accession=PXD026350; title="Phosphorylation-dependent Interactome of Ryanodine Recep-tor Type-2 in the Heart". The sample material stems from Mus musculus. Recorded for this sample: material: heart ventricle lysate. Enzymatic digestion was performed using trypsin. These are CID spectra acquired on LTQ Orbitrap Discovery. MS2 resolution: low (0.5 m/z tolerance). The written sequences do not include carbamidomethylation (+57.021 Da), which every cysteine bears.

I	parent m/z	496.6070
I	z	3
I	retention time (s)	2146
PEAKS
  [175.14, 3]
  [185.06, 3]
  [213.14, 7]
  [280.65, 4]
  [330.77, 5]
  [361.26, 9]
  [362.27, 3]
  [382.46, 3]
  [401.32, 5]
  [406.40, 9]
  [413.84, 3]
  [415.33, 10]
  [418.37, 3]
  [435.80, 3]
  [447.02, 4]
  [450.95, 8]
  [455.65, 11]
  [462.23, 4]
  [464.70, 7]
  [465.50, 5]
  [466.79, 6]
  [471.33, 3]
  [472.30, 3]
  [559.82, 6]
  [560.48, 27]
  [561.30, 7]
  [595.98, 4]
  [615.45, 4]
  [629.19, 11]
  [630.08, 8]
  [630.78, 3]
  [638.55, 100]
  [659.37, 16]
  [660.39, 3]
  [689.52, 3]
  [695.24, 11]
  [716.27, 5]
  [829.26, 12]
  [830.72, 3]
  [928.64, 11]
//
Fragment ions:
mz,ion
638.55,y11++
560.48,y4
659.37,y5
829.26,b8
455.65,b9-H2O++
928.64,b9
695.24,y12++
415.33,b8++
406.40,b8-H2O++
361.26,y2
213.14,b2
561.30,y4 M+1
464.70,b9++
280.65,y4++
175.14,y1
660.39,y5 M+1
Best hit: VLSKANSEVAQWR [99%]
Calculated mass: 1486.7892 Da; Error: +6.7 ppm; Backbone bonds with an ion: 6 of 12; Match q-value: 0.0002; Neutral mass: 1486.799 Da; Order not shown by the fragments: S3-E8, A10-Q11